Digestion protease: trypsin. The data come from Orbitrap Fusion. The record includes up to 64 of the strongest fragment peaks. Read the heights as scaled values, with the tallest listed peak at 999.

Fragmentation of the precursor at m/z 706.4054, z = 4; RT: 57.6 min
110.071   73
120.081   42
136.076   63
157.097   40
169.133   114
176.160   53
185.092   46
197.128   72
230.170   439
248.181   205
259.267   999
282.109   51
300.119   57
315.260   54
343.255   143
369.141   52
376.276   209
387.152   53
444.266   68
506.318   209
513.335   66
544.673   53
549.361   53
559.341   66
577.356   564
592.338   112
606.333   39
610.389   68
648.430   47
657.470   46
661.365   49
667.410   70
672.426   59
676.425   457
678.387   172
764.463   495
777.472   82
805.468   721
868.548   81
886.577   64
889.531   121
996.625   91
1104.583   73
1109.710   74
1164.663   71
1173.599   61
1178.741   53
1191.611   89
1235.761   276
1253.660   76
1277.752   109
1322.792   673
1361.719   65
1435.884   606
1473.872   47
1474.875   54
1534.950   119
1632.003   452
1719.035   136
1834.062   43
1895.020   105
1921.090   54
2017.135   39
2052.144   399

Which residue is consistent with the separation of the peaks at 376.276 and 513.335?
Difference 137.059, in line with histidine (H) (residue mass 137.059).

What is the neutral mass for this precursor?
By the relation M = (m/z − 1.00728) × 4, M is 2821.592 Da.

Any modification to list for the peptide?
Yes. On the peptide: a TMT 6/10/11-plex tag on the N-terminus, a TMT 6/10/11-plex tag on K16 and a TMT 6/10/11-plex tag on K21.

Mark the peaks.
y1 +K[TMT6plex] (376.276) | y2 +H (513.335) | y3 +P (610.389) | y4 +G (667.410) | y5 +P (764.463) | y7 +GK[TMT6plex] (1178.741) | y8 +G (1235.761) | y9 +S (1322.792) | y10 +L (1435.884) | y11 +V (1534.950) | y12 +P (1632.003) | y12³⁺ (544.673) | y13 +S (1719.035) | y14 +D (1834.062) | y15 +S (1921.090) | b1 +[TMT6plex]-I (343.255) | b2 +Y (506.318) | b3 +A (577.356) | b4 +V (676.425) | b5 +E (805.468) | b8 +PSD (1104.583) | b9 +S (1191.611) | b3-H2O (559.341) | b9-H2O (1173.599) | a1 (315.260) | a3 (549.361) | a4 (648.430) | a5 (777.472) | int(PS-CO) (157.097) | int(PV-CO) (169.133) | int(PS) (185.092) | int(PV) (197.128) | int(PSD-H2O) (282.109) | int(PSD) (300.119) | int(PSDS) (387.152) | immonium H (110.071) | immonium Y (136.076) | cleaved tag (230.170)

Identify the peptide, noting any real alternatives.
[TMT6plex]-IYAVEPSDSPVLSGGK[TMT6plex]PGPHK[TMT6plex]
Reliability: confident, 99%
Alternative assignments: n/a

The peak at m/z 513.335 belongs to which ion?
Peak m/z 513.335 -> y2: the last 2 residues (HK), charge 1+.

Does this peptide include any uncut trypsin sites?
Zero.

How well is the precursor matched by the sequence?
Computed m/z 706.4059, giving -0.8 ppm error.